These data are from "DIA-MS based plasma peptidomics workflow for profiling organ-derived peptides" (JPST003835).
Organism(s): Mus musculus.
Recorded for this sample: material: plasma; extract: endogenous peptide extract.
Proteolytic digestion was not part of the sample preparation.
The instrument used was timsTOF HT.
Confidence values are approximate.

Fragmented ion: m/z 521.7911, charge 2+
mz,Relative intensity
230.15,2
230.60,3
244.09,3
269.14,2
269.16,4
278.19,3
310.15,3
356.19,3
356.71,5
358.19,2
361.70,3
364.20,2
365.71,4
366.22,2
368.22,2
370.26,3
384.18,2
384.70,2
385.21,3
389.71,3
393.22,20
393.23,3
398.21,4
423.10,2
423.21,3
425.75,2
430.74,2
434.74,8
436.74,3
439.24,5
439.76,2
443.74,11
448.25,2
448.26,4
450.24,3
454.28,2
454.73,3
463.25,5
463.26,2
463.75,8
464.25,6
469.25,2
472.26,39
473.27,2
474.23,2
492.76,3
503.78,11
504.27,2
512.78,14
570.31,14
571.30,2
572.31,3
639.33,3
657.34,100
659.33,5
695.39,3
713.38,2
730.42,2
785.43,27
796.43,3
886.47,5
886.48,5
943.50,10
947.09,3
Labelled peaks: 657.34 -> y5, 472.26 -> y8++, 785.43 -> y6, 393.22 -> y6++, 570.31 -> y4, 512.78 -> prec-H2O++, 443.74 -> y7++, 943.50 -> y8, 434.74 -> y7-H2O++, 886.48 -> y7, 356.71 -> b7-H2O++, 439.24 -> b8++, 463.25 -> y8-H2O++, 365.71 -> b7++, 639.33 -> y5-H2O, 368.22 -> b4-H2O, 473.27 -> b5, 469.25 -> y3, 230.15 -> a3, 730.42 -> b7, 384.70 -> y6-NH3++
Candidates, best first: {"VGTKSTRFF": 0.99}
Precursor mass error: +6.6 ppm
Bond coverage: 8 of 8
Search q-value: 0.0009
From protein: Homeodomain-interacting protein kinase 3 (Hipk3, Q9ERH7)
Organism: Mus musculus
Observed mass: 1041.568 Da